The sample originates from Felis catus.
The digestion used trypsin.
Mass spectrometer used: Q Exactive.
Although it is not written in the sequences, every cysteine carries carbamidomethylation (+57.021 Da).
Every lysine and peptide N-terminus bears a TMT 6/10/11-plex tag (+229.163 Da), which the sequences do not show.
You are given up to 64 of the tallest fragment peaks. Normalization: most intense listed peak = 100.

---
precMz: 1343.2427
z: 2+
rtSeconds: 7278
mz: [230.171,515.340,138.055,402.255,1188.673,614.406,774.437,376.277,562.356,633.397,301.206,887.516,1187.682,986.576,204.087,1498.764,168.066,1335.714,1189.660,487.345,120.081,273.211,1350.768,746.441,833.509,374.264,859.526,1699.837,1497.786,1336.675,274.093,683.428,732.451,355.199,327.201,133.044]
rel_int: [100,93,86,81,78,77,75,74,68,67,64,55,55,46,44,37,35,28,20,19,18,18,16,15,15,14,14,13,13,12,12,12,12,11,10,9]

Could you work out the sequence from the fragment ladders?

Neutral precursor mass: 2684.471 Da, from m/z 1343.2427 at charge 2+.

From the C-terminus, the y series, with water plus one proton (19.018) as its origin:
y1 376.277: +357.259 = K(+229.16)
y2 562.356: +186.079 = W
y3 633.397: +71.041 = A
y4 732.451: +99.054 = V
y5 833.509: +101.058 = T
y? 1187.682: +354.173 = residues left unassigned
Subtracting the last y ion from MH+: 1497.80 = residues left unassigned

We read the b series from the N-terminus, starting from a proton (1.007):
b1 301.206: +300.199 = A with the terminal +229.16
b2 402.255: +101.049 = T
b3 515.340: +113.085 = L/I
b4 614.406: +99.066 = V
b5 774.437: +160.031 = C(+57.02)
b6 887.516: +113.079 = L/I
b7 986.576: +99.060 = V
b? 1335.714: +349.138 = tentatively W + Y, order unknown
b? 1498.764: +163.050 = Y

Reading, N- to C-terminus: ATLVCLV<gap 349.138>Y<gap 354.173>TVAWK (unresolved stretches are given as masses). I and L are not distinguished.

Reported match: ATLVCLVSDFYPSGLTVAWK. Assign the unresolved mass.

349.138 = SDF (calculated 349.127)
354.173 = PSGL (calculated 354.190)
The peptide's calculated mass is 2684.465 Da.

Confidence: confident
Ion assignments:
mz,ion
120.081,F immonium
133.044,C(cam) immonium
230.171,whole tag
273.211,a_1
301.206,b_1
355.199,int. PSGL
374.264,a_2
376.277,y_1
402.255,b_2
487.345,a_3
515.340,b_3
562.356,y_2
614.406,b_4
633.397,y_3
732.451,y_4
746.441,a_5
774.437,b_5
833.509,y_5
859.526,a_6
887.516,b_6
986.576,b_7
1187.682,y_9
1188.673,b_9
1335.714,b_10
1350.768,y_10
1498.764,b_11